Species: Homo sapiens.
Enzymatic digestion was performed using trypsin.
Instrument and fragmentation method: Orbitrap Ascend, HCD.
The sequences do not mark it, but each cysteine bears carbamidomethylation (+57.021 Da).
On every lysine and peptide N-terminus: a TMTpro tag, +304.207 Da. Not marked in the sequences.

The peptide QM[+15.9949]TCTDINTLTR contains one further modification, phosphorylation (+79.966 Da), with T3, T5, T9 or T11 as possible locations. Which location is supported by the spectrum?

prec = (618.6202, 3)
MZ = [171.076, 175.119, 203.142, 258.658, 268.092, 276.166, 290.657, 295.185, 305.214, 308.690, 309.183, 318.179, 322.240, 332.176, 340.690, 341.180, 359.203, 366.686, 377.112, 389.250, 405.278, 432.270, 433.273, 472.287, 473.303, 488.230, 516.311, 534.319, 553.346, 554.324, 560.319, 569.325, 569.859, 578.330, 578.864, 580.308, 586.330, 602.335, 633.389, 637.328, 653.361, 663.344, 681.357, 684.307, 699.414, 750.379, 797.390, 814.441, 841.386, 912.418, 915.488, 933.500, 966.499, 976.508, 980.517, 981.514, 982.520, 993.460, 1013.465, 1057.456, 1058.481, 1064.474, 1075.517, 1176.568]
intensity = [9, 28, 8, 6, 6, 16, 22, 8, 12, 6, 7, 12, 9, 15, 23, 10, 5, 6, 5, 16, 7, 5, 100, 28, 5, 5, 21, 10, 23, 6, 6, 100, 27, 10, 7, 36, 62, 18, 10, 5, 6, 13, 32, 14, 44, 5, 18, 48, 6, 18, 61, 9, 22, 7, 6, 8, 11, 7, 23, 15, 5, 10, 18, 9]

T9 is the modified position, so the peptide reads QM[+15.9949]TCTDINT[+79.9663]LTR. It is T9, and not T11, that fits y2 at 276.166 and y3 at 389.250. The ions y6 at 797.390, y7 at 912.418 and b6 at 1057.456 fit T9 and not T5. b3 at 681.357, y7 at 912.418 and y8 at 1013.465 can be explained by T9 but not by T3.

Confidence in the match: high, 98%
Labelled peaks: 175.119 -> y1, 276.166 -> y2, 389.250 -> y3, 684.307 -> y5, 797.390 -> y6, 912.418 -> y7, 1013.465 -> y8, 433.273 -> b1, 580.308 -> b2, 681.357 -> b3, 841.386 -> b4, 1057.456 -> b6, 472.287 -> y4-H3PO4, 586.330 -> y5-H3PO4, 699.414 -> y6-H3PO4, 814.441 -> y7-H3PO4, 915.488 -> y8-H3PO4, 1075.517 -> y9-H3PO4, 1176.568 -> y10-H3PO4, 516.311 -> b2-CH4SO, 663.344 -> b3-H2O, 993.460 -> b6-CH4SO, 405.278 -> a1, 653.361 -> a3, 377.112 -> internal-CTD, 305.214 -> whole tag